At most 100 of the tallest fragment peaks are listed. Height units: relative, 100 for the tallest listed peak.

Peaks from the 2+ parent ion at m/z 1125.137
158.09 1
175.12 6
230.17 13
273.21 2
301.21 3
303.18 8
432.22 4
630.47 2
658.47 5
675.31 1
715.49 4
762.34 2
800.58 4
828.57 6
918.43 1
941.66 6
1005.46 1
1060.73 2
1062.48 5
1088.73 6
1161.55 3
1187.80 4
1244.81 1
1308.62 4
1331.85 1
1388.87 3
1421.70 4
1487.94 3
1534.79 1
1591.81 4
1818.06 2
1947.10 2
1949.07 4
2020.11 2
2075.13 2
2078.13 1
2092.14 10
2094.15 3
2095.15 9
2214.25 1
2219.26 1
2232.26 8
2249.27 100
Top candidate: [TMT6plex]-AK[TMT6plex]GILFVGSGVSGGEEGAR - 99%
Matched intensity: 86% | Backbone bonds with an ion: 15 of 18 | Protein: 6-phosphogluconate dehydrogenase, decarboxylating (PGD, P52209) | Protein positions: 118-136 | Stretches of unproven order: G13-E15, G17-A18
Annotation:
175.12 → y1
303.18 → y3
432.22 → y4
675.31 → y7
762.34 → y8
918.43 → y10
1005.46 → y11
1062.48 → y12
1161.55 → y13
1308.62 → y14
1421.70 → y15
1534.79 → y16
1591.81 → y17
1949.07 → y18
301.21 → b1
658.47 → b2
715.49 → b3
828.57 → b4
941.66 → b5
1088.73 → b6
1187.80 → b7
1244.81 → b8
1331.85 → b9
1388.87 → b10
1487.94 → b11
1818.06 → b15
1947.10 → b16
158.09 → y1-NH3
273.21 → a1
630.47 → a2
800.58 → a4
1060.73 → a6
2249.27 → parent
230.17 → whole tag

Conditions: Species: Homo sapiens. Sample conditions: strain: iPSC line with NKX2-1 GFP and SFTPC tdTomato reporters; material: iPSC-derived alveolar epithelial type 2 cells; genotype: doxycycline-inducible KRAS G12D in AAVS1; extract: whole proteome; tmt mix: doxycycline vs vehicle. Protein cleavage by trypsin. Data acquired on Q Exactive HF-X. The peak lists were processed by MaxQuant, which moves fragments of known charge to their 1+ m/z.